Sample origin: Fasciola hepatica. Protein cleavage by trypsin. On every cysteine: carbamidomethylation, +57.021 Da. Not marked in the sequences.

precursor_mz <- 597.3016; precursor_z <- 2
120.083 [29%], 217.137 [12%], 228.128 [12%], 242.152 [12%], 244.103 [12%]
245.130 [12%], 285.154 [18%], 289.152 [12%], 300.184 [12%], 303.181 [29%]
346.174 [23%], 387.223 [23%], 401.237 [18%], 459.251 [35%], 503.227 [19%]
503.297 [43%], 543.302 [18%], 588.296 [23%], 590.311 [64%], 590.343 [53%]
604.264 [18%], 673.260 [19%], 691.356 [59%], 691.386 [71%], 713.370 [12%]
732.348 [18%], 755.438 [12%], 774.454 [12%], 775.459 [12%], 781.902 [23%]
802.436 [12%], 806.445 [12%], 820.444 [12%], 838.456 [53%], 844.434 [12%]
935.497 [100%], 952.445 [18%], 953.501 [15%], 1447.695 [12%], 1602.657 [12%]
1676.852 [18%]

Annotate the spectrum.
y2 = 303.181 | y4 = 503.297 | y5 = 590.343 | y6 = 691.386 | y7 = 838.456 | y8 = 935.497 | b4 = 503.227 | y7-H2O = 820.444 | y8-H2O++ = 459.251 | precursor-H2O++ = 588.296 | int. FP-CO = 217.137 | int. LQ = 242.152 | int. FP = 245.130 | imm(F) = 120.083

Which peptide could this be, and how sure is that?
[Gln->pyro-Glu]-QFPFTSSLQR
Reliability: 0.99

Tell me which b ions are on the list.
b4.

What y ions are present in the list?
y2, y4, y5, y6, y7 and y8.

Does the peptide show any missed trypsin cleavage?
Count: 0.

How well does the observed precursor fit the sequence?
We calculate m/z 597.3011, so the error is +0.8 ppm.